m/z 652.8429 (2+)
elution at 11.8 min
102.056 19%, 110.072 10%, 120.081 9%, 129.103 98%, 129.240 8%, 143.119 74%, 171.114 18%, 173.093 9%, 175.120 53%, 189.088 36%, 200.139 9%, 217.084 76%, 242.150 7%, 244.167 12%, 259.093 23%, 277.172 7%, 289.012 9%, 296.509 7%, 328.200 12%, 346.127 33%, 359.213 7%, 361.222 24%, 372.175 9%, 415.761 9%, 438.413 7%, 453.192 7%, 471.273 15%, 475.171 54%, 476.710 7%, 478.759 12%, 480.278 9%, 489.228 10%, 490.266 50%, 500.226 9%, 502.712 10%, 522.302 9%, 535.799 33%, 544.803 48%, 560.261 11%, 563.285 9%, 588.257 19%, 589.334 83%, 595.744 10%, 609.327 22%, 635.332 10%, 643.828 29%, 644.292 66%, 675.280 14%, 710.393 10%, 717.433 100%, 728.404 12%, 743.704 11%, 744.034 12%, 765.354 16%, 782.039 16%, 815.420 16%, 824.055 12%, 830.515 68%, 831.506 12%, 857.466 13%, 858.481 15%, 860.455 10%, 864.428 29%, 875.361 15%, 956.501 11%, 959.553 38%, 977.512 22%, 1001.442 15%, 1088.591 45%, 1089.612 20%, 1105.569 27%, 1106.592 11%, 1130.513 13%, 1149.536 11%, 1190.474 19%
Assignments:
175.12 y1+
361.22 y3+
490.27 y4+
589.33 y5+
717.43 y6+
830.52 y7+
415.76 y7++
959.55 y8+
480.28 y8++
1088.59 y9+
544.80 y9++
609.33 y10++
217.08 b2+
346.13 b3+
475.17 b4+
588.26 b5+
815.42 b7+
471.27 y8-H2O++
535.80 y9-H2O++
189.09 a2+
560.26 a5+
259.09 int EE
102.06 imm. E
Leading candidate: SEEELKVESVR
Conf.: firm
Elemental formula: C54H93N15O22 | Matched intensity: 51% | Bonds covered: 9 of 10 | Source protein: RNA polymerase sigma factor SigA (sigA, A0A8S0Y4Z0) | Protein positions: 22-32 | Protein's organism: Acididesulfobacillus acetoxydans | Measured neutral mass: 1303.671 Da

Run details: The sample analysed here came from Acididesulfobacillus acetoxydans. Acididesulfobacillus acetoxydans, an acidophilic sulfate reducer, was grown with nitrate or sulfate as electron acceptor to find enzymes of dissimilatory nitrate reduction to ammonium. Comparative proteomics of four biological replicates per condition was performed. Sample details: strain: DSM 29876; material: cells; medium: anoxic basal medium with glycerol and yeast extract; time: mid-exponential phase; treatment: nitrate as electron acceptor (20 mM nitrate). Enzyme used for proteolysis: trypsin. The measurements used Orbitrap Exploris 480 as the mass spectrometer and HCD for fragmentation.